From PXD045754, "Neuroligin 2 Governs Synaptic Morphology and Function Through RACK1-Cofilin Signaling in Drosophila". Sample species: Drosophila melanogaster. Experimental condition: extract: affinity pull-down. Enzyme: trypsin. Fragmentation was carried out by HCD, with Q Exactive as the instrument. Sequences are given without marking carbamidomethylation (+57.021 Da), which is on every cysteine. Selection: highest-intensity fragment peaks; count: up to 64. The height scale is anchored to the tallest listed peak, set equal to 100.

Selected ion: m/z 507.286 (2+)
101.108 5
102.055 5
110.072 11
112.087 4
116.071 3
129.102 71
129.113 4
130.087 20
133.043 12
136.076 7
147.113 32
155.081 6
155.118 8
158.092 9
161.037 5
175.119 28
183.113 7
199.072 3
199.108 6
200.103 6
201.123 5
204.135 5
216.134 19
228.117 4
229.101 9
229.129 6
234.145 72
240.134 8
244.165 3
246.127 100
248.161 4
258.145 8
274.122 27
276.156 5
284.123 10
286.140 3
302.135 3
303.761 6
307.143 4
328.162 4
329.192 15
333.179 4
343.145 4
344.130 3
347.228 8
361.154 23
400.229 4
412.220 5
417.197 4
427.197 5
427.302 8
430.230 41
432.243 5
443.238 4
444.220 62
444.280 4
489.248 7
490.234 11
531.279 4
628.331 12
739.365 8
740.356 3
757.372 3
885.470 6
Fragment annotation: 147.113 y1+, 276.156 y2+, 333.179 y3+, 430.230 y4+, 531.279 y5+, 628.331 y6+, 757.372 y7+, 885.470 y8+, 443.238 y8++, 129.102 y1-H2O+, 130.087 y1-NH3+, 258.145 y2-H2O+, 412.220 y4-H2O+, 739.365 y7-H2O+, 101.108 a1+, 102.055 Imm-E
Rank 1: KKEPTPGEK (prob. 0.99)
PTMs: none; Calculated monoisotopic mass: 1012.5553 Da; Explained intensity: 29%; Bond coverage: 8 of 8; Residues whose order the peaks leave open: none